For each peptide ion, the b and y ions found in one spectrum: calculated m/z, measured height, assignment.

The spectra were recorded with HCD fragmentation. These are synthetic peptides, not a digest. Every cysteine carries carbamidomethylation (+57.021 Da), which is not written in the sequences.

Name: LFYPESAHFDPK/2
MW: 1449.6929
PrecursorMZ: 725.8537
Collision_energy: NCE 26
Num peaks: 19
147.113 33 y1
244.166 900 y2
261.160 714 b2
359.193 20 y3
424.223 111 b3
506.261 17 y4
514.246 323 y9++
595.777 464 y10++
643.320 50 y5
650.318 10 b5
669.312 72 y11++
714.357 27 y6
801.389 62 y7
930.432 59 y8
945.446 28 b8
1027.484 999 y9
1092.515 21 b9
1190.548 197 y10
1207.542 450 b10

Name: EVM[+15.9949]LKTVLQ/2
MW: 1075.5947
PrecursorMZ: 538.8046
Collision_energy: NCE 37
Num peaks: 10
147.076 999 y1
229.118 140 b2
260.160 258 y2
376.154 228 b3
489.238 74 b4
588.372 56 y5
617.333 57 b5
718.380 150 b6
817.449 114 b7
930.533 26 b8

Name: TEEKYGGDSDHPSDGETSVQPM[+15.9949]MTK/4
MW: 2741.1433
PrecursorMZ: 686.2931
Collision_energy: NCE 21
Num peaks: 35
147.113 22 y1
231.098 21 b2
248.160 28 y2
312.148 135 y5++
376.177 53 y6++
379.201 19 y3
425.712 98 y7++
469.228 30 y8++
519.752 48 y9++
526.236 12 y4
568.892 65 b16+++
602.575 47 b17+++
610.247 16 b11++
623.289 999 y5
631.585 24 b18+++
651.298 24 b5
664.608 23 b19+++
702.289 9 b13++
707.294 27 b20+++
751.348 417 y6
759.803 23 b14++
762.339 8 y14++
788.313 24 b15++
832.337 10 b23+++
850.416 121 y7
852.835 277 b16++
880.368 21 b8
903.358 209 b17++
937.448 61 y8
946.874 509 b18++
996.409 209 b19++
1038.496 11 y9
1060.438 107 b20++
1082.427 25 b10
1219.486 11 b11

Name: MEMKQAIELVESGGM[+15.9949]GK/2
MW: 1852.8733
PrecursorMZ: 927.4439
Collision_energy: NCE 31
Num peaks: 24
147.113 80 y1
204.134 132 y2
261.090 999 b2
392.131 249 b3
408.191 83 y4
465.213 281 y5
520.226 121 b4
552.245 627 y6
648.284 541 b5
681.287 677 y7
719.321 395 b6
731.882 249 y14++
780.356 438 y8
797.402 346 y15++
832.406 360 b7
861.924 101 y16++
893.440 430 y9
961.448 110 b8
1022.482 759 y10
1074.532 111 b9
1135.566 362 y11
1173.601 234 b10
1206.604 760 y12
1334.662 339 y13

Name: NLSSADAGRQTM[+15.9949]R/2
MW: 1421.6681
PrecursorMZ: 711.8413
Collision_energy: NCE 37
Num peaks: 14
175.119 740 y1
228.134 926 b2
315.166 226 b3
418.214 999 y7++
423.202 28 y3
475.727 24 y8++
551.261 35 y4
551.268 35 b11++
588.262 90 b6
598.278 26 y11++
835.420 29 y7
872.422 170 b9
1000.481 36 b10
1101.528 76 b11

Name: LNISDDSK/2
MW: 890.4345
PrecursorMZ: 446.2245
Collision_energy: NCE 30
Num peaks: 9
147.113 982 y1
228.134 999 b2
234.145 492 y2
341.218 254 b3
349.172 247 y3
464.199 266 y4
551.231 970 y5
664.315 947 y6
778.358 726 y7

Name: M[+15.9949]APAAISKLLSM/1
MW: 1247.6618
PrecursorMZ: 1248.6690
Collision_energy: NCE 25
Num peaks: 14
219.080 63 b2
316.133 56 b3
458.207 164 b5
571.291 343 b6
591.353 134 y5
658.323 138 b7
678.385 391 y6
786.418 357 b8
791.470 141 y7
862.507 130 y8
899.502 801 b9
1012.586 999 b10
1030.597 618 y10
1099.618 460 b11

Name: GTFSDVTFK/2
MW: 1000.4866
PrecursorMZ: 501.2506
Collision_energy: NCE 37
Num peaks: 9
147.113 406 y1
159.076 330 b2
294.181 597 y2
395.229 639 y3
422.216 22 y7++
494.297 353 y4
609.324 346 y5
696.356 999 y6
843.425 392 y7

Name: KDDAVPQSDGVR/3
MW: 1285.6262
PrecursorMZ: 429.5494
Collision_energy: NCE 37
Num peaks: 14
175.119 343 y1
244.129 391 b2
274.187 21 y2
331.167 41 y6++
331.209 999 y3
359.156 177 b3
379.693 90 y7++
430.193 286 b4
446.236 134 y4
529.262 400 b5
533.268 745 y5
661.326 312 y6
754.373 9 b7
758.379 151 y7